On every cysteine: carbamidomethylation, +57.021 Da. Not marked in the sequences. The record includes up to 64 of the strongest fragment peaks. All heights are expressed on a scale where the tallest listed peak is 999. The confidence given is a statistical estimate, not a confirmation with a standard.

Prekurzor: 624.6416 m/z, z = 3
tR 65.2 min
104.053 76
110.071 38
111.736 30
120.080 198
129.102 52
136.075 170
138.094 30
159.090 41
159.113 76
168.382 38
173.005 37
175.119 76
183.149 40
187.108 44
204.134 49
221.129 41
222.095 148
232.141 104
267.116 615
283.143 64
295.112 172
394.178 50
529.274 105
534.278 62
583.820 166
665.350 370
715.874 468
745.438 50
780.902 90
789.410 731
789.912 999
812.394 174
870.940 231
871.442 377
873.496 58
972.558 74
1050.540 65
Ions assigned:
- y1, 175.12
- y2, 232.14
- y5, 529.27
- y8, 812.39
- y10^2, 534.28
- y11^2, 583.82
- y12^2, 665.35
- y13^2, 715.87
- y14^2, 789.41
- y15^2, 870.94
- b2, 295.11
- y10-NH3, 1050.54
- y14-NH3^2, 780.90
- a2, 267.12
- imm. M, 104.05
- imm. F, 120.08
- imm. Y, 136.08
- y14^2 isotope, 789.91
- y15^2 isotope, 871.44
Rank 1: MYFTYVVRPGEAPEGR 0.99
Modified residues: none; Chemical formula: C85H126N22O24S; Theoretical neutral mass: 1870.9036 Da; Bond coverage: 10 of 15; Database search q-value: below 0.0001; Protein match: GAPM1a (TGME49_202500, A0A125YZ77); Location: 1-16; Organism: Toxoplasma gondii; Precursor neutral mass: 1870.903 Da

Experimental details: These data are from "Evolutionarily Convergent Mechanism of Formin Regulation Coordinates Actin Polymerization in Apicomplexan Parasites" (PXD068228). The sample was prepared from Toxoplasma gondii ME49. The sample: strain: ME49; extract: in-gel tryptic digest. Protease: trypsin. Recorded on Orbitrap Eclipse.